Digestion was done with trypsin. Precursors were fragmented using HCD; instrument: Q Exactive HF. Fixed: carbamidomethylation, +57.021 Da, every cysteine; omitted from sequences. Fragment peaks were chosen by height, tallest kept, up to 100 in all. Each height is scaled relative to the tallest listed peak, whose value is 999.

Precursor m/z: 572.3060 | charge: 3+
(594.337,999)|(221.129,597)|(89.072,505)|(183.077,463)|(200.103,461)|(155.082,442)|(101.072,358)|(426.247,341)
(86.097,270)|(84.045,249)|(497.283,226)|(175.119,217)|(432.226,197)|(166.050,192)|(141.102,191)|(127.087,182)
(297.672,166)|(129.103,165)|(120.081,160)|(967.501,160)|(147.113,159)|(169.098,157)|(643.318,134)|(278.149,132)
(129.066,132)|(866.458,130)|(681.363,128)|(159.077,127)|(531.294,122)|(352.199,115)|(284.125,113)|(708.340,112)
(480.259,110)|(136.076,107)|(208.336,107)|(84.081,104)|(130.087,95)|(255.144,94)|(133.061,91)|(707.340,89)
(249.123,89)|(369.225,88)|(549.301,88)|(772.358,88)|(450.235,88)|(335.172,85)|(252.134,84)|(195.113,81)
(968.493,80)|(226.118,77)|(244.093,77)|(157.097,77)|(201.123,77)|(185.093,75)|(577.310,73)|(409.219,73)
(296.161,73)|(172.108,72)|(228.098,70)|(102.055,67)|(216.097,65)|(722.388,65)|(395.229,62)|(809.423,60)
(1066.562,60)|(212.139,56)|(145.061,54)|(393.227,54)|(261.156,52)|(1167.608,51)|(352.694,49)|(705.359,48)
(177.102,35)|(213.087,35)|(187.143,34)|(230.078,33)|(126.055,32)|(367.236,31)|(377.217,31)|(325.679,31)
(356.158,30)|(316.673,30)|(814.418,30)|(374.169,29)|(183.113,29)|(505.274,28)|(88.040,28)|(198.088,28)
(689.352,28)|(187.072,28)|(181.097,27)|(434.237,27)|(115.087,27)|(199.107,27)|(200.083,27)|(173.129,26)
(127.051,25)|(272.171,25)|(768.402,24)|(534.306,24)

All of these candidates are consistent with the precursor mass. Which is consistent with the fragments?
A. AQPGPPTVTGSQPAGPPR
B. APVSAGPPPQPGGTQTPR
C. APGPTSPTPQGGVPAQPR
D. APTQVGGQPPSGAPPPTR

Answer A: AQPGPPTVTGSQPAGPPR. Series b and y, matched ions: 15 for A, 3 for B, 4 for C and 2 for D.

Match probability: 99%
Assigned peaks: 594.337 y6, 183.077 b2-17, 200.103 b2, 101.072 imm(Q), 426.247 y4, 84.045 imm(Q-17), 497.283 y5, 175.119 y1, 297.672 y6(2+), 967.501 y10, 278.149 internal PPT-18, 866.458 y9, 681.363 y14(2+), 352.199 y3-17, 480.259 y5-17, 255.144 y2-17, 369.225 y3, 549.301 internal PGPPTV, 450.235 internal PGPPT, 252.134 internal PGP, 226.118 internal PAG, 577.310 y6-17, 409.219 y4-17, 296.161 internal PPT, 172.108 a2, 722.388 y7, 395.229 internal PPTV, 809.423 y8, 1066.562 y11, 1167.608 y12, 705.359 y7-17, 374.169 internal TGSQ, 272.171 y2